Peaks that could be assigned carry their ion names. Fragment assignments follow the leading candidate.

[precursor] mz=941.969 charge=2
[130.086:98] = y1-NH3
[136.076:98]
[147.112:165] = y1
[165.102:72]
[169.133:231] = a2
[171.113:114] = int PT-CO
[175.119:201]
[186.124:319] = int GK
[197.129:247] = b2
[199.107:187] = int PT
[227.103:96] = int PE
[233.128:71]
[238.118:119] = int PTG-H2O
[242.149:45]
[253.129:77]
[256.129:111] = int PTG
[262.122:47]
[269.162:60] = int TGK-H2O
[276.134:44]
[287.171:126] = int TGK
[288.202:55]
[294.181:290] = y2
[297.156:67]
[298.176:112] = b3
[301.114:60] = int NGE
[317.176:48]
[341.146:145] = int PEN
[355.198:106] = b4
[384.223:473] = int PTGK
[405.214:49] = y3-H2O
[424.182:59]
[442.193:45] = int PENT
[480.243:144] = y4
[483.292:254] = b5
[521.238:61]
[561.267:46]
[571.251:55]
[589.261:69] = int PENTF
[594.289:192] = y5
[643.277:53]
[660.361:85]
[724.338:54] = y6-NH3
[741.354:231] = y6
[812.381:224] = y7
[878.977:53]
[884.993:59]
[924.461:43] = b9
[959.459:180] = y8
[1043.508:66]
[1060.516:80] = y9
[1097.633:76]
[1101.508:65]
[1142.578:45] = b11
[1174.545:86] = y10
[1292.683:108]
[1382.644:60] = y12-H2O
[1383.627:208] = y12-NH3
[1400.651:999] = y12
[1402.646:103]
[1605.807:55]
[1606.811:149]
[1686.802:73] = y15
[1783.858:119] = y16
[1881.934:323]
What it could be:
1. VPTGKPENTFAFNGEFK	99%
PTMs: none; Formula: C87H127N21O26; Calculated mass: 1881.9261 Da; Matched intensity: 73%; Cleavages seen: 14 of 16; Protein match: Inorganic pyrophosphatase (A0A3Q0KVG2); Measured neutral mass: 1881.923 Da

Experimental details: The specimen is from Schistosoma mansoni. Recorded for this sample: material: male posterior third (back end); time: adult, 45 days after mouse infection; sex: male. For digestion, trypsin was used.